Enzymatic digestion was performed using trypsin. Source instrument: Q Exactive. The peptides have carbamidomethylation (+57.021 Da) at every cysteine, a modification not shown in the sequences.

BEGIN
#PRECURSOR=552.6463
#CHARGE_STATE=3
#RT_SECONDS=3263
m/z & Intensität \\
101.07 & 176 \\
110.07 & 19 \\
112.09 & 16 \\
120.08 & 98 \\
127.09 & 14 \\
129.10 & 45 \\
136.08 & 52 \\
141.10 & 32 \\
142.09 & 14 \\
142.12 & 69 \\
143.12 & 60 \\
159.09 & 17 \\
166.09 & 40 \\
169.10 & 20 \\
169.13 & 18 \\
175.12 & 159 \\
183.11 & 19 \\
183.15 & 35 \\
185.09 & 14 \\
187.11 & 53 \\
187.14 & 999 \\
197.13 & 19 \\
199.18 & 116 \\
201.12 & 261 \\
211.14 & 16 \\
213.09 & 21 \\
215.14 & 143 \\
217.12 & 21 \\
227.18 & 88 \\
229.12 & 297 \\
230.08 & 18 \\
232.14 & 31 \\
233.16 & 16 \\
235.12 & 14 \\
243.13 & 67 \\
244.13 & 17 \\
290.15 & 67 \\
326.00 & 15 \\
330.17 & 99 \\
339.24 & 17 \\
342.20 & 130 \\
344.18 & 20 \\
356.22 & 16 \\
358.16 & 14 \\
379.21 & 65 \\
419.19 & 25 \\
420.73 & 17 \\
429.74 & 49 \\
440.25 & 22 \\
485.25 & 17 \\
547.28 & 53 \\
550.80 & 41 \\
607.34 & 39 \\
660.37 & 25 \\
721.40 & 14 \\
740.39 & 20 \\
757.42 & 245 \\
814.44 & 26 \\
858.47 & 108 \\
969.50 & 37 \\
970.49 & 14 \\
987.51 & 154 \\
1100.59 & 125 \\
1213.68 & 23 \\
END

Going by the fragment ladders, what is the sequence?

The precursor sits at m/z 552.6463 with charge 3+, so the neutral mass is 1654.917 Da.

The y ions, taken from the C-terminus, build up from water plus a proton (19.018):
y1 175.12: +156.10 = R
y2 290.15: +115.03 = D
y3 419.19: +129.04 = E
y4 547.28: +128.09 = K
y5 660.37: +113.09 = L/I
y6 757.42: +97.05 = P
y7 858.47: +101.05 = T
y8 987.51: +129.04 = E
y9 1100.59: +113.08 = L/I
y10 1213.68: +113.09 = L/I
How far from the last y ion to MH+? 442.24 = a stretch of undetermined residues

b ladder from the N-terminus, baseline proton = 1.007:
b2 215.14: +214.13 = perhaps L/I + T (order unknown)
b3 330.17: +115.03 = D

Joining the ladders at b 330.17 and y 1213.68: 113.08 = L/I

The steps fix [214.13 Da]DLLLETPLKEDR, where a mass stands for residues that they leave open. I and L are not distinguished.

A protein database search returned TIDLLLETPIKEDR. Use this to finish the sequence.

TI accounts for the 214.13 gap (calc. 214.132).
The whole peptide comes to 1654.914 Da, against 1654.917 measured.

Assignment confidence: 99%
Assignments:
* 175.12 = y1
* 290.15 = y2
* 419.19 = y3
* 547.28 = y4
* 660.37 = y5
* 757.42 = y6
* 379.21 = y6(2+)
* 858.47 = y7
* 429.74 = y7(2+)
* 987.51 = y8
* 1100.59 = y9
* 550.80 = y9(2+)
* 1213.68 = y10
* 607.34 = y10(2+)
* 721.40 = y12(2+)
* 215.14 = b2
* 330.17 = b3
* 740.39 = y6-17
* 420.73 = y7-18(2+)
* 969.50 = y8-18
* 970.49 = y8-17
* 485.25 = y8-18(2+)
* 197.13 = b2-18
* 187.14 = a2
* 183.15 = int. PI-28
* 199.18 = int. LL-28
* 201.12 = int. ID-28
* 211.14 = int. PI
* 227.18 = int. LL
* 229.12 = int. ID
* 243.13 = int. LE
* 339.24 = int. PIK
* 342.20 = int. IDL
* 344.18 = int. LET
* 356.22 = int. LLE
* 112.09 = Imm-R-17